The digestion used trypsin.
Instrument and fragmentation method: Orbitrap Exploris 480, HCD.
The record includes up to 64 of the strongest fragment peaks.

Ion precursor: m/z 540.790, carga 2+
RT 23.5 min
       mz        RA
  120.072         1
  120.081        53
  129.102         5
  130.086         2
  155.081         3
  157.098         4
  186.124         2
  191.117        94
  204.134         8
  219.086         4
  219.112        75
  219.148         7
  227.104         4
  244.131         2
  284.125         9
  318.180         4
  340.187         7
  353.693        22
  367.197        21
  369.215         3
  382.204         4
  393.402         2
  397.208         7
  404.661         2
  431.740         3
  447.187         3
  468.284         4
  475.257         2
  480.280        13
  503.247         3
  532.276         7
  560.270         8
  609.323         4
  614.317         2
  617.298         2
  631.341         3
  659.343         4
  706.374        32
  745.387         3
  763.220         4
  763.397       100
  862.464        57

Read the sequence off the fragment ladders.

The uncharged mass of the precursor at m/z 540.790 (2+) is 1079.565 Da.

y ions: C-terminus first, starting mass water plus a proton (19.018):
y2 204.134: +185.116 = a gap that fits G + K (order open)
y3 367.197: +163.063 = Y
y4 480.280: +113.083 = L/I
y5 609.323: +129.043 = E
y6 706.374: +97.051 = P
y7 763.397: +57.023 = G
y8 862.464: +99.067 = V
Interval from the last y ion to the full peptide (MH+): 218.11 = a gap that fits A + F (order open)

With a proton (1.007) as the starting point, the b ladder from the N-terminus reads:
b2 219.112: +218.105 = a gap that fits A + F (order open)
b3 318.180: +99.068 = V

Partial sequence: [218.105 Da]VGPELY[185.116 Da]. Any L could be I.

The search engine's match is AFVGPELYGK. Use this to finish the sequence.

AF accounts for the 218.105 gap (calc. 218.106).
GK accounts for the 185.116 gap (calc. 185.116).
Its calculated mass is 1079.565 Da, and the precursor gives 1079.565.

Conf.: firm, 99%
Fragment annotation:
* 120.081 = immonium F
* 129.102 = y1-H2O
* 130.086 = y1-NH3
* 155.081 = internal GP
* 157.098 = internal VG
* 186.124 = y2-H2O
* 191.117 = a2
* 204.134 = y2
* 219.112 = b2
* 227.104 = internal PE
* 284.125 = internal GPE
* 318.180 = b3
* 340.187 = internal PEL
* 353.693 = y6^2
* 367.197 = y3
* 382.204 = y7^2
* 397.208 = internal GPEL
* 431.740 = y8^2
* 480.280 = y4
* 503.247 = internal PELY
* 532.276 = p-NH3^2
* 560.270 = internal PELYG
* 609.323 = y5
* 706.374 = y6
* 745.387 = y7-H2O
* 763.397 = y7
* 862.464 = y8